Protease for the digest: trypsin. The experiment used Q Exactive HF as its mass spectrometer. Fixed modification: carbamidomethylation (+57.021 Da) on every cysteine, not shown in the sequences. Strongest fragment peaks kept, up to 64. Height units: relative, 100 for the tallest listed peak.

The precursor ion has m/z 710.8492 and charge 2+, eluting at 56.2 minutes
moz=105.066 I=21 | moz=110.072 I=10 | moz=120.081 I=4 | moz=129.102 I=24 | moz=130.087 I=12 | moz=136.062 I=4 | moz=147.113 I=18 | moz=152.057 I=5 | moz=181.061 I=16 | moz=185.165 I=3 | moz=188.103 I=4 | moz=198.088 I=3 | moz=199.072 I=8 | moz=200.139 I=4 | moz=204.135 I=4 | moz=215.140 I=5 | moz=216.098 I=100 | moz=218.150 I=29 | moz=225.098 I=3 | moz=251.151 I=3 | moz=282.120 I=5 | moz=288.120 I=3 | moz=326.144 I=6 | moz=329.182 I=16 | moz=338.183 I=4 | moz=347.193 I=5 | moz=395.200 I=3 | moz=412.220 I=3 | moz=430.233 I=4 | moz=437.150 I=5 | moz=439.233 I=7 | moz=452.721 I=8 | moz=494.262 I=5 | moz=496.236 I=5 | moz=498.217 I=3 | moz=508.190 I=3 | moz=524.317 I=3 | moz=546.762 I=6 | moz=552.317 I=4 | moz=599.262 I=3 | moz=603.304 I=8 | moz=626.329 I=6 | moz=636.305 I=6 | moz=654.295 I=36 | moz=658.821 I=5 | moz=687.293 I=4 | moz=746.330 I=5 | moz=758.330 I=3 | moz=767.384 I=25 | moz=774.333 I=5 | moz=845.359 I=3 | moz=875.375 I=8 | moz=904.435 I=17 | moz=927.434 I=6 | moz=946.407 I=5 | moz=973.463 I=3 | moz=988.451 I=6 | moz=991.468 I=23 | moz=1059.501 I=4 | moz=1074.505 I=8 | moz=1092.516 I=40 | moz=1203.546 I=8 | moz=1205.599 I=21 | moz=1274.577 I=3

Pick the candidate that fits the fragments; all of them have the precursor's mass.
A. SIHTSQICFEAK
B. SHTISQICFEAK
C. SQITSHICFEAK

Answer: C
In terms of matched b and y ions, the counts are 12 for A, 13 for B and 21 for C.

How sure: 99%
Explained peaks:
ion	m/z
y1	147.113
y2	218.150
y3	347.193
y4	494.262
y5	654.295
y6	767.384
y7	904.435
y7(2+)	452.721
y8	991.468
y8(2+)	496.236
y9	1092.516
y9(2+)	546.762
y10	1205.599
y10(2+)	603.304
b2	216.098
b3	329.182
b4	430.233
b8	927.434
b9	1074.505
b10	1203.546
b11	1274.577
y1-18	129.102
y1-17	130.087
y2-18	200.139
y8-18	973.463
y11-17(2+)	658.821
b2-18	198.088
b2-17	199.072
b4-18	412.220
b6-18	636.305
a2	188.103
internal-IT	215.140
internal-SH	225.098
internal-HI	251.151
internal-TSH	326.144
internal-SHI	338.183
internal-CFE	437.150
internal-ITSH	439.233
internal-SHIC	498.217
internal-CFEA	508.190
Imm-H	110.072
Imm-F	120.081